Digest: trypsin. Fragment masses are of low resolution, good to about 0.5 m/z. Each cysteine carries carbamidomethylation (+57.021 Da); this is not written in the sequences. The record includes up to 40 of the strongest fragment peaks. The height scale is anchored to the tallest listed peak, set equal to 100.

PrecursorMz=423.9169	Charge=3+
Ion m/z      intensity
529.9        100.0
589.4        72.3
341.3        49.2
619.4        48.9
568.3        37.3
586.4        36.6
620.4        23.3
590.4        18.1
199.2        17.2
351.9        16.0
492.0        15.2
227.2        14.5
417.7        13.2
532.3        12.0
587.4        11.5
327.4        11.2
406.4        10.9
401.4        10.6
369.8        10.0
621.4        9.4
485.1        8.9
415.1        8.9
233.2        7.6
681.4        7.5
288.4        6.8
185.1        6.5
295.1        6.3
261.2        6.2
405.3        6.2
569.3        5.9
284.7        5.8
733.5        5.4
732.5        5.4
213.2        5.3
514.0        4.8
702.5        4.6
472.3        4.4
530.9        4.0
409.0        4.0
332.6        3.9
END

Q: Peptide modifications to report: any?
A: No, none to report.

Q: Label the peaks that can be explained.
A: 288.4: y2+, 532.3: y4+, 589.4: y5+, 295.1: y5++, 702.5: y6+, 351.9: y6++, 514.0: y9++, 568.3: b5+, 284.7: b5++, 681.4: b6+, 341.3: b6++, 369.8: b7++, 492.0: b9++, 227.2: b2-NH3+, 401.4: y7++ or y3+, 569.3: b5+ isotope, 590.4: y5+ isotope

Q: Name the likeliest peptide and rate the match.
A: DKPQVIGMLLR [99%]

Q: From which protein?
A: OTU domain-containing protein 6B (CGI_10023911, K1RM73), residues 716 to 726; it is shared, with other genes numbering 1.